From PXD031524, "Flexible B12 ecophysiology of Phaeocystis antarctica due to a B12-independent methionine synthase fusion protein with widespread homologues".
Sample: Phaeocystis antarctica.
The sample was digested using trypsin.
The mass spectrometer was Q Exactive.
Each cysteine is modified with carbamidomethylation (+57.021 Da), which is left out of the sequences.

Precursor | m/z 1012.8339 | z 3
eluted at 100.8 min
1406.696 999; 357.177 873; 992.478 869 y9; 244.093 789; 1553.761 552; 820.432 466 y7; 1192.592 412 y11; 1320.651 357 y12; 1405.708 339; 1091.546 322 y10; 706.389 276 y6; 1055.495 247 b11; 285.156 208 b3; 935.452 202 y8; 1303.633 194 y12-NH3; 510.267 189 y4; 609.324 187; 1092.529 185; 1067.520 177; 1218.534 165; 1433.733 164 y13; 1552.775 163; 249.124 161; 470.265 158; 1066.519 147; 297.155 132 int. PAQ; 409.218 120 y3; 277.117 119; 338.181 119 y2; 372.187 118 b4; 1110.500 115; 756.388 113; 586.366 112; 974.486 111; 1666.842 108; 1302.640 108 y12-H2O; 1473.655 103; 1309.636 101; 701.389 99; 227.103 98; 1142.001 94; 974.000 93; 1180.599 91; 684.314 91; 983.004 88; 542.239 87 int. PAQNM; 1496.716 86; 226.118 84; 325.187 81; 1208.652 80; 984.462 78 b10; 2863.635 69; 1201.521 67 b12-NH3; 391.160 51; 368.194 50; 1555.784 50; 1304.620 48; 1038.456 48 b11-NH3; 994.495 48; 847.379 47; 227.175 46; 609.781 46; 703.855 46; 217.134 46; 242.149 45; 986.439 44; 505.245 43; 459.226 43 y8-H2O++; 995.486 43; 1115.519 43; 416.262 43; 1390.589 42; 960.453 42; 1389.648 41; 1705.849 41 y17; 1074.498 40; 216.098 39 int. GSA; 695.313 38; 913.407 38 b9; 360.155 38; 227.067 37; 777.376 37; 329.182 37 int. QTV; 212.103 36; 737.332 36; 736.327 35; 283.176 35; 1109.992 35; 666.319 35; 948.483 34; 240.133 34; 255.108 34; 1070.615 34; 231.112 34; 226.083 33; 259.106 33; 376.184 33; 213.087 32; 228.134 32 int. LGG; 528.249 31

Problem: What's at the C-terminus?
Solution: That is arginine (R).

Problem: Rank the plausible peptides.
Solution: NGISPAQNMAAYLGGSAIQTVGDNPVTAYR
Reliability: almost certain

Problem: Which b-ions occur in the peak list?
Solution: b3, b4, b9, b10 and b11.